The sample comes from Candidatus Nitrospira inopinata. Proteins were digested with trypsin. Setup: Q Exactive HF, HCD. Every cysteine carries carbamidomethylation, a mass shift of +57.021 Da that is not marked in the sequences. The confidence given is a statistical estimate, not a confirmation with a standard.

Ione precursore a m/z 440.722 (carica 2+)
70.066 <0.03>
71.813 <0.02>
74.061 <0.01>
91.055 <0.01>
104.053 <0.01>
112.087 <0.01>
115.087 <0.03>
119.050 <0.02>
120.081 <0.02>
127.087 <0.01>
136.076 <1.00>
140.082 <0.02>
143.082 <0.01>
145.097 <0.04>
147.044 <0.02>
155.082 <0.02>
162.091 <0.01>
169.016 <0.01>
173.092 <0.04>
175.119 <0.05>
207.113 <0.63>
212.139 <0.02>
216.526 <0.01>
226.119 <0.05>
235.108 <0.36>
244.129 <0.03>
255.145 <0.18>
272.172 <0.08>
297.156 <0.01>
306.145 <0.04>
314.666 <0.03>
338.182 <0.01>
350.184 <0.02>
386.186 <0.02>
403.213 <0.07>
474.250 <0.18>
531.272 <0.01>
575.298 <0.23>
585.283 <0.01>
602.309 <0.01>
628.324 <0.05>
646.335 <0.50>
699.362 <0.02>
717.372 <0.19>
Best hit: YAATAMPR 99%
PTMs: none | Chemical formula: C38H61N11O11S | Calculated mass: 879.4273 Da | Share of listed intensity explained: 94% | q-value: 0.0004 | Protein: Plastocyanin-like domain-containing protein (NITINOP_0723, A0A0S4KVS0) | Neutral mass: 879.429 Da
Marked peaks:
y1 175.119
y2 272.172
y3 403.213
y4 474.250
y5 575.298
y6 646.335
y7 717.372
b2 235.108
b3 306.145
y2-NH3 255.145
y3-NH3 386.186
y6-H2O 628.324
y6-H2O^2 314.666
y7-H2O 699.362
y7-H2O^2 350.184
a2 207.113
internal AA-CO 115.087
internal AA 143.082
internal AT-CO 145.097
internal AT-H2O 155.082
internal AT 173.092
internal AAT-H2O 226.119
internal AAT 244.129
Imm-P 70.066
Imm-T 74.061
Imm-M 104.053
Imm-R-NH3 112.087
Imm-Y 136.076